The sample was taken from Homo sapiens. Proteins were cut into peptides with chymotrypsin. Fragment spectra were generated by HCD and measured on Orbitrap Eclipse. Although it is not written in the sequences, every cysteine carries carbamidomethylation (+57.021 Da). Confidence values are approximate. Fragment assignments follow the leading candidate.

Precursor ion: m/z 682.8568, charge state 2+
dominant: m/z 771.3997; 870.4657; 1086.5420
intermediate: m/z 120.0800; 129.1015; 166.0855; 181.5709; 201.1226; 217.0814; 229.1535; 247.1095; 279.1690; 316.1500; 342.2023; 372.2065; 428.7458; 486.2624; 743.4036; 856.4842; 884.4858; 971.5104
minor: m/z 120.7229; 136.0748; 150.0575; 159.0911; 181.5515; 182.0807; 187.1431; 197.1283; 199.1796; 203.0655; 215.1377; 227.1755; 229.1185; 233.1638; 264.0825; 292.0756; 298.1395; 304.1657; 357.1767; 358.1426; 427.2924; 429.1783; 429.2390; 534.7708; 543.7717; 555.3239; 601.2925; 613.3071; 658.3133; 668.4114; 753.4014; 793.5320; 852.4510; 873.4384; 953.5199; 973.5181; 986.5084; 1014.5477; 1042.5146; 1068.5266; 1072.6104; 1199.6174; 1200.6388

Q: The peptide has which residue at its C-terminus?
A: Residue: phenylalanine (F).

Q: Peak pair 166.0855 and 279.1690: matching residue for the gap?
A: Gap: 113.0835 | Match: leucine or isoleucine (L/I) | Residue mass: 113.0841

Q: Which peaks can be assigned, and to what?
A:
120.08	imm(F)
166.09	y1
199.18	internal II-CO
201.12	internal IS
203.07	internal SD
217.08	b2
227.18	internal II
229.12	internal DL
279.17	y2
298.14	internal ISD-H2O
316.15	internal ISD
486.26	b4
534.77	b10-H2O 2+
543.77	b10 2+
601.29	b5
658.31	b6
743.40	a7
771.40	b7
856.48	a8
884.49	b8
971.51	b9
1068.53	b10-H2O
1086.54	b10
1199.62	b11

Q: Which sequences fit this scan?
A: TDLRDGIISDIF
Match probability: 99%
Lower-ranked matches: -

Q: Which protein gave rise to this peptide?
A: Interferon-induced, double-stranded RNA-activated protein kinase (EIF2AK2, P19525), residues 496 to 507.

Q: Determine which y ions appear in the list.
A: y1 and y2.

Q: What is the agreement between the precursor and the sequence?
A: The calculated m/z is 682.8564, so the error is +0.5 ppm.